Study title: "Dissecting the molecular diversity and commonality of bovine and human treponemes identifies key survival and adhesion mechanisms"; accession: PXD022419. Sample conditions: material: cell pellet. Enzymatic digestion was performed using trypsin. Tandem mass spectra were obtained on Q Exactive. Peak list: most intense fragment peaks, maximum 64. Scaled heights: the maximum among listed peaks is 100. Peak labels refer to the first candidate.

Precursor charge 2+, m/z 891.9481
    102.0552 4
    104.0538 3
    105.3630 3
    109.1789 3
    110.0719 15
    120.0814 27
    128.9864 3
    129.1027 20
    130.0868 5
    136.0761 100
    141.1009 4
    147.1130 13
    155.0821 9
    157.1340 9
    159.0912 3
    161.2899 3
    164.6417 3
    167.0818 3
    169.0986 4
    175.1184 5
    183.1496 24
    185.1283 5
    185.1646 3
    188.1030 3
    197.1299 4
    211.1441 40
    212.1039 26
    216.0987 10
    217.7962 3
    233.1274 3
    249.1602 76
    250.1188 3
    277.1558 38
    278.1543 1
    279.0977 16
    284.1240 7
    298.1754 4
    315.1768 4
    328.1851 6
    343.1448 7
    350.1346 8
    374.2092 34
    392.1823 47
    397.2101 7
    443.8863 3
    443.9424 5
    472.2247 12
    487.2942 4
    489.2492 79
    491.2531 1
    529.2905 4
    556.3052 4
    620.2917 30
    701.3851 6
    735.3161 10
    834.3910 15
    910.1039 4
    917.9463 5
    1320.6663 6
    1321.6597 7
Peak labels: 147.1130 = y1+; 278.1543 = y2+; 489.2492 = y4+; 620.2917 = y5+; 735.3161 = y6+; 834.3910 = y7+; 1320.6663 = y11+; 277.1558 = b2+; 392.1823 = b3+; 129.1027 = y1-H2O+; 130.0868 = y1-NH3+; 472.2247 = y4-NH3+; 249.1602 = a2+; 141.1009 = int AP-CO; 169.0986 = int AP; 183.1496 = int PL-CO; 211.1441 = int PL; 212.1039 = int PN; 279.0977 = int YD; 284.1240 = int DAP; 328.1851 = int IVD; 343.1448 = int MPN; 350.1346 = int YDA; 374.2092 = int PLY; 397.2101 = int DAPL; 487.2942 = int PLYI; 491.2531 = int YIVD; 701.3851 = int PLYIVD; 104.0538 = imm. M; 136.0761 = imm. Y; 1321.6597 = y11+ M+1
Best match: LYDAPLYIVDMPNMK
Conf.: 0.99
Modified residues: none
Formula: C82H127N17O23S2
Theoretical neutral mass: 1781.8732 Da
Share of listed intensity explained: 81%
Backbone bonds with an ion: 9 of 14
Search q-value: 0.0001
From protein: Replicative DNA helicase (HMPREF9195_01980, A0AA87NQX1)
Protein positions: 289-303
Measured neutral mass: 1781.882 Da